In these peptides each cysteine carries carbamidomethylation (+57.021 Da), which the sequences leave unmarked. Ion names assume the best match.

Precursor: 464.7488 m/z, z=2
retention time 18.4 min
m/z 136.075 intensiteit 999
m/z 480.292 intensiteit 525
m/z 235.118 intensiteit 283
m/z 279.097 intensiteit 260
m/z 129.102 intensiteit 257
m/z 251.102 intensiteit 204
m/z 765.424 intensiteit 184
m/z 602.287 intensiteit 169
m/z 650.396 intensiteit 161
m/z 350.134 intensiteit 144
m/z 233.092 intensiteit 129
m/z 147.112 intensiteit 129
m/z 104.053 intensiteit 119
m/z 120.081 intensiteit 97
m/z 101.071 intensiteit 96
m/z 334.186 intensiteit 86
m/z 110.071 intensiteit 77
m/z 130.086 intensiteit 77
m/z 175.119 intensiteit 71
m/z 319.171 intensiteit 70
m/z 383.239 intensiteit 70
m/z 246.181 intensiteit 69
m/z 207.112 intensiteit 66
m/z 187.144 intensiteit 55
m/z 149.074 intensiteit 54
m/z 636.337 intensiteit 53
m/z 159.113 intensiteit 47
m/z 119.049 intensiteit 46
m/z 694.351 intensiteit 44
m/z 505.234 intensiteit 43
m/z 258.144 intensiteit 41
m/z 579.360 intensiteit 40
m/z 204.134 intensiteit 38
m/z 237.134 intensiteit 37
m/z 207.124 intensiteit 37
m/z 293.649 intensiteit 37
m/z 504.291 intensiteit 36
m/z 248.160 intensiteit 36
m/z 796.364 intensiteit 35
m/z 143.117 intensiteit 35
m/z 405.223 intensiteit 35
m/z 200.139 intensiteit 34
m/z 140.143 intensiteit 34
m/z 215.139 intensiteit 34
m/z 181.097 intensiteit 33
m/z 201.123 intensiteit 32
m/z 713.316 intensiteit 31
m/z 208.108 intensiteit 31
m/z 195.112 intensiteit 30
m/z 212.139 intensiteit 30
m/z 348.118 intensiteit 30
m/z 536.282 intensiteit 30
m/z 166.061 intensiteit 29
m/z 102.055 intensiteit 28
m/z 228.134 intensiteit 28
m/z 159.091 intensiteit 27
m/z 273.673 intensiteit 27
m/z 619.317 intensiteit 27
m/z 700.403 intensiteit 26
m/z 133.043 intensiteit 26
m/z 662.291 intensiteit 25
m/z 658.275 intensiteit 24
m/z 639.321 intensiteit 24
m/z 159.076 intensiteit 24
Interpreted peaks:
147.11 y1 +K
246.18 y2 +V
383.24 y3 +H
480.29 y4 +P
579.36 y5 +V
650.40 y6 +A
765.42 y7 +D
279.10 b2 +YD
350.13 b3 +A
129.10 y1-H2O
130.09 y1-NH3
251.10 a2
207.12 internal PH-CO
235.12 internal PH
237.13 internal HV
334.19 internal VPH
405.22 internal AVPH
110.07 Imm-H
136.08 Imm-Y
ID: YDAVPHVK
Confidence: very strong
Molecular formula: C43H65N11O12; Calculated mass: 927.4814 Da; Precursor error: +1.8 ppm; Share of listed intensity explained: 64%; Bonds covered: 7 of 7; From protein: phosphoenolpyruvate carboxykinase (GTP) (LOC116303070, A0A6P8IMW7); Location: 121-128

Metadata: Taxonomy: Actinia fragacea. Conditions of this sample: material: nematocysts; extract: SDT buffer protein extract, trypsin digest. Peptides were produced with trypsin as the protease. The mass spectrometer was Q Exactive HF.